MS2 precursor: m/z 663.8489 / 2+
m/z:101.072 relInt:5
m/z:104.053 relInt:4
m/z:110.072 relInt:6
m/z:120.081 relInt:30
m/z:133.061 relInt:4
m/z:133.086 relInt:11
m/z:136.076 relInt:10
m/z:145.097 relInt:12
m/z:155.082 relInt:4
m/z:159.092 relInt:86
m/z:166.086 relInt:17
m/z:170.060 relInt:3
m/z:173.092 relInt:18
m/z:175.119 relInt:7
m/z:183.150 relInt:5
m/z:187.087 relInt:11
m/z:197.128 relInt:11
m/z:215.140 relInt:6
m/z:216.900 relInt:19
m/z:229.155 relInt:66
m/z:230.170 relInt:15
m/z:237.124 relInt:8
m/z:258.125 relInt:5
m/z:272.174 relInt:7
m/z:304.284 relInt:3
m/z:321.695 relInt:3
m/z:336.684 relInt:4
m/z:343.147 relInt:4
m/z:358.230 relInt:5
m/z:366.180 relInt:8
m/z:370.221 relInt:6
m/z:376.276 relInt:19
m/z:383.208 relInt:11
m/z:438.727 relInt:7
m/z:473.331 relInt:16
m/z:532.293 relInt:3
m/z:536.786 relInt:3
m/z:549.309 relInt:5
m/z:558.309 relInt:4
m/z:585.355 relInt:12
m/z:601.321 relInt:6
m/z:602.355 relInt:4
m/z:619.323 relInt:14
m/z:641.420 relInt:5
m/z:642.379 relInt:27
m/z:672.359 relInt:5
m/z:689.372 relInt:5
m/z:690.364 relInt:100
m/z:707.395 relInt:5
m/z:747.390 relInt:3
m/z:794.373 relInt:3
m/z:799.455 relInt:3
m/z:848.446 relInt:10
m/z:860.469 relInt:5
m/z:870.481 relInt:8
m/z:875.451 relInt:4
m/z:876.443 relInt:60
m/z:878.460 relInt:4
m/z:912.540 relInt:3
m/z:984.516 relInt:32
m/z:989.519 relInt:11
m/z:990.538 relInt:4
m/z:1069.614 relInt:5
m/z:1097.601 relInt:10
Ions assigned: 166.09 y1 +F, 237.12 y2 +A, 358.23 b2 +(+229.16)-GA, 532.29 b4 +SS, 619.32 b5 +S, 690.36 b6 +A, 876.44 b7 +W, 989.52 b8 +L, 601.32 b5-H2O, 672.36 b6-H2O, 848.45 a7, 145.10 int(TA-CO), 155.08 int(TA-H2O), 173.09 int(TA), 197.13 int(LT-H2O), 215.14 int(LT), 258.13 int(AW), 120.08 immonium F, 159.09 immonium W, 230.17 cleaved tag
Interpretation: (+229.16)-GASSSAWLTAF
Reliability: secure, 99%
PTMs: a TMT 6/10/11-plex tag on the N-terminus; Formula: C58[13C]4H92N13[15N]O18; Backbone bonds with an ion: 8 of 10; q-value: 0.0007; Precursor neutral mass: 1325.683 Da

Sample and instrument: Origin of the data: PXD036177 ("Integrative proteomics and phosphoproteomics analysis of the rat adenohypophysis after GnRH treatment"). The sample is from Rattus norvegicus. Sample conditions: material: adenohypophysis; multiplexed conditions: negative control and GnRH (gonadorelin) treated. Peptides were produced with trypsin as the protease. Which instrument and fragmentation? Q Exactive HF and HCD.